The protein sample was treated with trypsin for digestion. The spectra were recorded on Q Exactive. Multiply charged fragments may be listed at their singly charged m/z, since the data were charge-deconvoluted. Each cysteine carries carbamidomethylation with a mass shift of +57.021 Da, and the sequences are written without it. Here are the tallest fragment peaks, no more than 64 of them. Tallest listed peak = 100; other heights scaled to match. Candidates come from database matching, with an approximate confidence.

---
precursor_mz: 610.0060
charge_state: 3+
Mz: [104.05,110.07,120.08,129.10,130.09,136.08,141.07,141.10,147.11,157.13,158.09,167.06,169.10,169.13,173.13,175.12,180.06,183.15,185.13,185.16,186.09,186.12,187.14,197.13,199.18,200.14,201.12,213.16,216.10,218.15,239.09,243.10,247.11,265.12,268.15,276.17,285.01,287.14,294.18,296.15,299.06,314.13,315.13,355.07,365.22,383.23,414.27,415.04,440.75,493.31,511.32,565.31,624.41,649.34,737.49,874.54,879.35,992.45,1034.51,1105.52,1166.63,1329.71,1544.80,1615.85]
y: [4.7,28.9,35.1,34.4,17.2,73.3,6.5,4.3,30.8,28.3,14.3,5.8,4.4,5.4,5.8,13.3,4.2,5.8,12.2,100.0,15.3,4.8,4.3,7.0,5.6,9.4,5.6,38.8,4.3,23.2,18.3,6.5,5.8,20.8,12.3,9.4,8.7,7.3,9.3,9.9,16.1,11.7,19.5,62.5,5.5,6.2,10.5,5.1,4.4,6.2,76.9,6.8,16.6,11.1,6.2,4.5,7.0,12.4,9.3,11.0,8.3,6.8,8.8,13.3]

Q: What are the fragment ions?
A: 110.07 [H immonium] | 129.10 [y1-H2O] | 130.09 [y1-NH3] | 136.08 [Y immonium] | 147.11 [y1] | 157.13 [int. LA-CO] | 158.09 [int. AN-CO] | 169.13 [int. PV-CO] | 185.13 [int. LA] | 185.16 [a2] | 186.09 [int. AN] | 197.13 [int. PV] | 200.14 [y2-H2O] | 201.12 [y2-NH3] | 213.16 [b2] | 216.10 [int. NT] | 218.15 [y2] | 247.11 [int. TY-H2O] | 265.12 [int. TY] | 287.14 [int. ANT] | 294.18 [int. PPV] | 365.22 [int. PPVA] | 414.27 [y4] | 511.32 [y5] | 624.41 [y6] | 737.49 [y7] | 874.54 [y8] | 1329.71 [y11] | 1544.80 [y13] | 1615.85 [y14]

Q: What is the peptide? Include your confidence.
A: VLANTYYEHILPPVAK - 0.99